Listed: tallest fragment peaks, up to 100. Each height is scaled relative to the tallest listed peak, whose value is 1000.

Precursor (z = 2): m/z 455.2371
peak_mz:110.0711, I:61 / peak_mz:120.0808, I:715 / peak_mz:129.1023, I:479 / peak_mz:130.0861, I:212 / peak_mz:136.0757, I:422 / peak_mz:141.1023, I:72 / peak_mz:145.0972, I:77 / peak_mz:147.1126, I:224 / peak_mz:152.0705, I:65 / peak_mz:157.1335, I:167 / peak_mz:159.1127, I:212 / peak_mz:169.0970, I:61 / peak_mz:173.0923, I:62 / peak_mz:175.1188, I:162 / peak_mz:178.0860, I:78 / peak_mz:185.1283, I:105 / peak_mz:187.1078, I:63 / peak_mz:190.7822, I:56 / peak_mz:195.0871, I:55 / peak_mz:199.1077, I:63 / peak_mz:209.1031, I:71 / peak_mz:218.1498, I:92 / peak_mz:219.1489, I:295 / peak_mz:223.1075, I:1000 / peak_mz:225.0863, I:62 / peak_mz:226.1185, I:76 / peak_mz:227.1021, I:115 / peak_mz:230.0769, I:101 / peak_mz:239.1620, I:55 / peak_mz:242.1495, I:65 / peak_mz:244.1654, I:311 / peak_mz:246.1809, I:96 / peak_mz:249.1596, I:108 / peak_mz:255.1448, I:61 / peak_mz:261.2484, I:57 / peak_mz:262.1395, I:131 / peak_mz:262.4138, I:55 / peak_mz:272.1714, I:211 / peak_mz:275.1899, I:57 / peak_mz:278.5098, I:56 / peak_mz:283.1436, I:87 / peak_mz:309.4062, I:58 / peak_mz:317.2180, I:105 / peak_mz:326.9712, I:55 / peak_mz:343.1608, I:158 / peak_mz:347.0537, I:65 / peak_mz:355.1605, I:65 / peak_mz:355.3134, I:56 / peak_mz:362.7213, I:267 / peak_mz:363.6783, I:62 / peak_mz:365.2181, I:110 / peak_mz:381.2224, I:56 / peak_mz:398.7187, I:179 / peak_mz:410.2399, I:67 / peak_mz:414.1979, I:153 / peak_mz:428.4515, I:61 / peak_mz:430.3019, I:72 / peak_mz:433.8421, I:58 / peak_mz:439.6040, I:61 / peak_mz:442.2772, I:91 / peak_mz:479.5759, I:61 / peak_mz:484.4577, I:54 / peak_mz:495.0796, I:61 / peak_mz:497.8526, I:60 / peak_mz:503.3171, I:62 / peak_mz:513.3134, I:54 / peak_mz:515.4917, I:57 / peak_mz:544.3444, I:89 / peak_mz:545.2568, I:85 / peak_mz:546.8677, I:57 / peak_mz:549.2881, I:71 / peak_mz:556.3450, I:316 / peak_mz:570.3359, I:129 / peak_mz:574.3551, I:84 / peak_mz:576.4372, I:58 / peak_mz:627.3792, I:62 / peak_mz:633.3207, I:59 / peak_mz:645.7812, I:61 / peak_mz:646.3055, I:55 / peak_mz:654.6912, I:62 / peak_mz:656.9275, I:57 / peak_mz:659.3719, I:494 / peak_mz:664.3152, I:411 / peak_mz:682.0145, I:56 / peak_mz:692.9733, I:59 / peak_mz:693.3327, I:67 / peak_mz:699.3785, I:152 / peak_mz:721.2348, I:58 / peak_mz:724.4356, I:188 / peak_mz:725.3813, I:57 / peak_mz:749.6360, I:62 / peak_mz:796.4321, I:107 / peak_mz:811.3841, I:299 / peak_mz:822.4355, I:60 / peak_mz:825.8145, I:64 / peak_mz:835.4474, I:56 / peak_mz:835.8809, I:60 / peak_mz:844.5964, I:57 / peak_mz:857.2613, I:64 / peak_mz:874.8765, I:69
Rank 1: SYDNLAVK - high, 99%
Modified residues: none
Elemental formula: C40H64N10O14
Monoisotopic mass: 908.4603 Da
Mass error: -0.8 ppm
Share of listed intensity explained: 29%
Bond coverage: 7 of 7
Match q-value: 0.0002
Taxon: Chlamydomonas reinhardtii
Order taken from the database: none
Annotated peaks:
* 223.1075 = a2
* 659.3719 = y6
* 129.1023 = y1-H2O
* 136.0757 = immonium Y
* 147.1126 = y1
* 130.0861 = y1-NH3
* 343.1608 = int(DNL)
* 414.1979 = int(DNLA)
* 317.2180 = y3
* 246.1809 = y2
* 544.3444 = y5
* 430.3019 = y4
* 822.4355 = y7

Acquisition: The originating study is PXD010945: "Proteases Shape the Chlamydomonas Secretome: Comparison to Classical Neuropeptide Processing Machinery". The origin of the sample is Chlamydomonas reinhardtii. The sample: material: soluble secretome of mating gametes; extract: SDS-PAGE gel slice, tryptic digest. Enzyme used for proteolysis: trypsin. Measured on Orbitrap Fusion.